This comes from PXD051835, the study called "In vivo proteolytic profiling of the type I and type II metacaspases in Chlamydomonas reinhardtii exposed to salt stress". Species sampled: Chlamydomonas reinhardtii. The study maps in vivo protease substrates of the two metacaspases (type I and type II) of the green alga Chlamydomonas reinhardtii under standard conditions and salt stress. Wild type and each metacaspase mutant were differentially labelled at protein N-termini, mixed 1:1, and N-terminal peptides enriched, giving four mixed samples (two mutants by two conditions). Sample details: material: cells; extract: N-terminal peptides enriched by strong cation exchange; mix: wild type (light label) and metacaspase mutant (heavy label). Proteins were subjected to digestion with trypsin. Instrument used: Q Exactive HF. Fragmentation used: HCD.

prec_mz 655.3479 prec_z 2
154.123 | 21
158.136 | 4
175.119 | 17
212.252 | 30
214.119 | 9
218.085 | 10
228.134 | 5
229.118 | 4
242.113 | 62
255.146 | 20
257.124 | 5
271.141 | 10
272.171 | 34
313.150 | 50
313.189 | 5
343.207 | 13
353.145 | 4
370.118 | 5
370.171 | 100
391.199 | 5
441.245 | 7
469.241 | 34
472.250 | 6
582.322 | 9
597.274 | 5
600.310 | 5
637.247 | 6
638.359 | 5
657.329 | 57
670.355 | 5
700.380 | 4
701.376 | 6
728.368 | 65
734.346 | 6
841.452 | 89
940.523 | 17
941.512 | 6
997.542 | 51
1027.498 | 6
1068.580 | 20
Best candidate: [Acetyl]-AQAGVLAGQEAPR
Confidence: 99%
Mods: acetylation on the N-terminus
Molecular formula: C55H92N18O19
Calculated monoisotopic mass: 1308.6786 Da
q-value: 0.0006
Source protein: Structural maintenance of chromosomes protein (CHLRE_12g493400v5, A0A2K3D1W3)
Neutral mass: 1308.681 Da
Residues whose order the peaks leave open: A1-Q2
Fragment assignments: 175.119 [y(1)] | 272.171 [y(2)] | 343.207 [y(3)] | 472.250 [y(4)] | 600.310 [y(5)] | 657.329 [y(6)] | 728.368 [y(7)] | 841.452 [y(8)] | 940.523 [y(9)] | 997.542 [y(10)] | 1068.580 [y(11)] | 242.113 [b(2)] | 313.150 [b(3)] | 370.171 [b(4)] | 469.241 [b(5)] | 582.322 [b(6)] | 255.146 [y(2)-17] | 353.145 [b(4)-17] | 214.119 [a(2)] | 441.245 [a(5)] | 228.134 [internal-AGV] | 257.124 [internal-QAG]